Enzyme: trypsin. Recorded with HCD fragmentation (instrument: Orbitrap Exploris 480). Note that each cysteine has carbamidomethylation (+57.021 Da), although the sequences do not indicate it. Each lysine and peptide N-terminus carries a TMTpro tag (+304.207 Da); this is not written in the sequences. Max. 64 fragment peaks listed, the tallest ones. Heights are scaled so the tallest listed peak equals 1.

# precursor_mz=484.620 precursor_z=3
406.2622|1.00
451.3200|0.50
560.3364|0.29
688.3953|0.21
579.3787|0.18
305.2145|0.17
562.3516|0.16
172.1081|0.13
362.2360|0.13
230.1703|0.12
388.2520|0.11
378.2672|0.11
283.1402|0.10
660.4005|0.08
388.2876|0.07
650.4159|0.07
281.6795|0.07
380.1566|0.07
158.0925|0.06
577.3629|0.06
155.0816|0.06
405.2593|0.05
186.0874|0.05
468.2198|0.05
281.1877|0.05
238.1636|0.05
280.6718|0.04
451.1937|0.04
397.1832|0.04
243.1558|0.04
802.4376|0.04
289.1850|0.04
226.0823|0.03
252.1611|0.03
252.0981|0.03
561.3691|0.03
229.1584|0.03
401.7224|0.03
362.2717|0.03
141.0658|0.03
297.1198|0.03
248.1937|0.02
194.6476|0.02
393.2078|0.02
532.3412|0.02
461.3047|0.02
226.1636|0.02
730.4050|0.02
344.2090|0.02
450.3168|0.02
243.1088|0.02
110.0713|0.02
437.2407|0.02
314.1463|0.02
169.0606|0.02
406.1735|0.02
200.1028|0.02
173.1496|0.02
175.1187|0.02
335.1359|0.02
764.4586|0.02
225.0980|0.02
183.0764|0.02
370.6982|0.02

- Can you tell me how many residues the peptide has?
  A total of 8 residues.

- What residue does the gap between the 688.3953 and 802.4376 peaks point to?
  Measured gap 114.0423 versus residue mass 114.0429: a match to asparagine (N).

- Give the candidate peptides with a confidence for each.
  TPGQNAQK [firm]

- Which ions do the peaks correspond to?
  y1 451.3200, y1++ 226.1636, y2 579.3787, y3 650.4159, y4 764.4586, b1 406.2622, b3 560.3364, b4 688.3953, b5 802.4376, y2-H2O 561.3691, y2-NH3 562.3516, y2-NH3++ 281.6795, a1 378.2672, a3 532.3412, a4 660.4005, int. PG 155.0816, int. GQ-CO 158.0925, int. AQ-CO 172.1081, int. GQ 186.0874, int. AQ 200.1028, int. QN 243.1088, int. PGQ 283.1402, int. QNA 314.1463, int. PGQN 397.1832, int. PGQNA 468.2198, tag ion 305.2145